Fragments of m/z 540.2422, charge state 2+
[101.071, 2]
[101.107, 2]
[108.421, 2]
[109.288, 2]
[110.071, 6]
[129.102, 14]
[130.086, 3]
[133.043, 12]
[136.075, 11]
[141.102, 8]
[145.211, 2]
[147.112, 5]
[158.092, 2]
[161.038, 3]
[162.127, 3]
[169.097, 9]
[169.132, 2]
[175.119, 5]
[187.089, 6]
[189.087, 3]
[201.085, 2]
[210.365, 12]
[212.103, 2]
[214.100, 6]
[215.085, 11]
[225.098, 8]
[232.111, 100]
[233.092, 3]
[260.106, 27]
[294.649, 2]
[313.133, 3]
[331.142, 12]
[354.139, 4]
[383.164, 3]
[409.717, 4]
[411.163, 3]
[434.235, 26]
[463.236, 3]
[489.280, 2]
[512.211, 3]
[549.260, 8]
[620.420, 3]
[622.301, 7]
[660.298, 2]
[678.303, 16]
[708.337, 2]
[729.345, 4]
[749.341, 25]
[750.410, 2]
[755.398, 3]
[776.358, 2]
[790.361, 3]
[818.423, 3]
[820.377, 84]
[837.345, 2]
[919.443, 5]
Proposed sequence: C[+57.0215]VAAEDGTTR - 99%
Mods: carbamidomethylation on C1
Molecular formula: C41H70N14O18S
Residues whose order the peaks leave open: G7-T9
Annotated peaks:
[101.071, 2] = unknown
[101.107, 2] = unknown
[108.421, 2] = unknown
[109.288, 2] = unknown
[110.071, 6] = unknown
[129.102, 14] = unknown
[130.086, 3] = unknown
[133.043, 12] = a1
[136.075, 11] = unknown
[141.102, 8] = unknown
[145.211, 2] = unknown
[147.112, 5] = unknown
[158.092, 2] = y1-NH3
[161.038, 3] = unknown
[162.127, 3] = unknown
[169.097, 9] = unknown
[169.132, 2] = unknown
[175.119, 5] = y1
[187.089, 6] = unknown
[189.087, 3] = unknown
[201.085, 2] = internal AE
[210.365, 12] = unknown
[212.103, 2] = unknown
[214.100, 6] = unknown
[215.085, 11] = unknown
[225.098, 8] = unknown
[232.111, 100] = a2
[233.092, 3] = unknown
[260.106, 27] = b2
[294.649, 2] = unknown
[313.133, 3] = b3-H2O
[331.142, 12] = b3
[354.139, 4] = unknown
[383.164, 3] = unknown
[409.717, 4] = unknown
[411.163, 3] = unknown
[434.235, 26] = y4
[463.236, 3] = unknown
[489.280, 2] = unknown
[512.211, 3] = unknown
[549.260, 8] = y5
[620.420, 3] = unknown
[622.301, 7] = unknown
[660.298, 2] = y6-H2O
[678.303, 16] = y6
[708.337, 2] = unknown
[729.345, 4] = unknown
[749.341, 25] = y7
[750.410, 2] = unknown
[755.398, 3] = unknown
[776.358, 2] = unknown
[790.361, 3] = unknown
[818.423, 3] = unknown
[820.377, 84] = y8
[837.345, 2] = unknown
[919.443, 5] = y9

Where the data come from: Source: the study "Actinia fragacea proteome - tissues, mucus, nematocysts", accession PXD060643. The sample material stems from Actinia fragacea. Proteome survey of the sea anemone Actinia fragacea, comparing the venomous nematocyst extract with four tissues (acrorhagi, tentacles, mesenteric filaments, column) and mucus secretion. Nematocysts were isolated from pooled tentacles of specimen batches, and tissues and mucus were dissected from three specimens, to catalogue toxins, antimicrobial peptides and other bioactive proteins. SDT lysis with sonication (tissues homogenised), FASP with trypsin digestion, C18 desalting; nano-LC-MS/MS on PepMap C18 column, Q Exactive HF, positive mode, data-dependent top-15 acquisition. Sample conditions: material: nematocysts; extract: SDT buffer protein extract, trypsin digest. Proteolysis was carried out with trypsin. Which instrument? Q Exactive HF.